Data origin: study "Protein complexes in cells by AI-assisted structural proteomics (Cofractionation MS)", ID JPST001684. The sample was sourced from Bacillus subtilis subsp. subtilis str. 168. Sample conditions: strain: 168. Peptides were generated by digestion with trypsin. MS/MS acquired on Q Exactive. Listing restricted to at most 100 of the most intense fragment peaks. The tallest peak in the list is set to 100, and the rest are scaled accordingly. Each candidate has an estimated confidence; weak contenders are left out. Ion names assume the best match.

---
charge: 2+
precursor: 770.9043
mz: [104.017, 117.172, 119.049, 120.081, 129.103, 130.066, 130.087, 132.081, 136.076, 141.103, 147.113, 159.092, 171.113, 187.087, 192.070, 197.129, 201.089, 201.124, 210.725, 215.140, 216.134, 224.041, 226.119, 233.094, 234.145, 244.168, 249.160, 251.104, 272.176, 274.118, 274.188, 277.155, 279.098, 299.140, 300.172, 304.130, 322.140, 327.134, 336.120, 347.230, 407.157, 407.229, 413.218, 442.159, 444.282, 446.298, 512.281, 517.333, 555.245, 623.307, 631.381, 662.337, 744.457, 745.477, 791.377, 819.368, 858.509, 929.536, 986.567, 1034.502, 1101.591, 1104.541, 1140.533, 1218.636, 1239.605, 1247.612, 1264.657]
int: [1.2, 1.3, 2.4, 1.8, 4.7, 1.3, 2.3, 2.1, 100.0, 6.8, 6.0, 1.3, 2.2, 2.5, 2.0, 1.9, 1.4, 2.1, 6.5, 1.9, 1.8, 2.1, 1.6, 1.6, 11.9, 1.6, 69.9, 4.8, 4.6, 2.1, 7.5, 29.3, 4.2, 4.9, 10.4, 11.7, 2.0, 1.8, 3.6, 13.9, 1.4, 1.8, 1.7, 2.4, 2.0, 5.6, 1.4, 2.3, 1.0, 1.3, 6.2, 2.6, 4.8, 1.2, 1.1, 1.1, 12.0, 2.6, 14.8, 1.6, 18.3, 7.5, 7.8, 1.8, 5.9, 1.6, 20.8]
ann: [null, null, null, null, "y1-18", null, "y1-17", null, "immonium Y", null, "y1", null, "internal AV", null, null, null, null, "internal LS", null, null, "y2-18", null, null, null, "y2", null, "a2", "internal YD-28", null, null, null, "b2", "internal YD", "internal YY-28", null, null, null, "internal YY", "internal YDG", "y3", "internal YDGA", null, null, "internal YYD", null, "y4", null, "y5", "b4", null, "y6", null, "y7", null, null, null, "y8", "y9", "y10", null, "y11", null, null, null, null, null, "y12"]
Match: LYYDGANLNAVLSK
Conf.: almost certain, 99%
Formula: C70H109N17O22; Mass error: +0.5 ppm; Matched intensity: 75%; Bonds covered: 12 of 13; Source protein: Probable glycine dehydrogenase (decarboxylating) subunit 2 (gcvPB, P54377); Protein positions: 243-256; Species: Bacillus subtilis; Neutral mass: 1539.794 Da; Order not fixed by the main ion series: L1-Y2